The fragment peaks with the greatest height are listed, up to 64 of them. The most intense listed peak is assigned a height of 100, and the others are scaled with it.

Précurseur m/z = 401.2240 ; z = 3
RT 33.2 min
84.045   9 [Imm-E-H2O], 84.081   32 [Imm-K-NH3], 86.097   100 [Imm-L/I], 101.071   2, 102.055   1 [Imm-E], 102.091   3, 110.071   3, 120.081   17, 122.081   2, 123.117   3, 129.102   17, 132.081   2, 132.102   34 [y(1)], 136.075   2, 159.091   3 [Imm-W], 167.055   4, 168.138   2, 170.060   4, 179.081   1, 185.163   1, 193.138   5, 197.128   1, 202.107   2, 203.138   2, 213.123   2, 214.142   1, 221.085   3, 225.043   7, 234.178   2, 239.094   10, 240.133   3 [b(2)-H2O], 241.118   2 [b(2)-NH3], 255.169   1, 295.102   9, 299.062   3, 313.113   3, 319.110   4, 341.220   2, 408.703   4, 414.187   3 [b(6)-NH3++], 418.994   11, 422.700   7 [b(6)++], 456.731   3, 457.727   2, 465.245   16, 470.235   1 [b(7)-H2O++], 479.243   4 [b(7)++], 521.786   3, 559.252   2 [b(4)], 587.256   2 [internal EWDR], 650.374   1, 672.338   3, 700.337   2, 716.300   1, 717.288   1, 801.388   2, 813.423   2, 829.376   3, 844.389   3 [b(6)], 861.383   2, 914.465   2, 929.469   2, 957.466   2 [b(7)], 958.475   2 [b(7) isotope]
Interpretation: KEWDREILL
Probability: 95%
Other candidates: none close
Mods: none; Chemical formula: C55H88N14O16; Monoisotopic mass: 1200.6503 Da; Error: -0.1 ppm; Cleavages seen: 4 of 8; From protein: Armadillo repeat-containing X-linked protein 1 (ARMCX1, Q9P291); Position in protein: 379-387; Residues whose order the peaks leave open: K1-D4, R5-E6

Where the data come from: The sample was sourced from Homo sapiens. The peptides were analyzed without enzymatic digestion. Instrument: Q Exactive HF.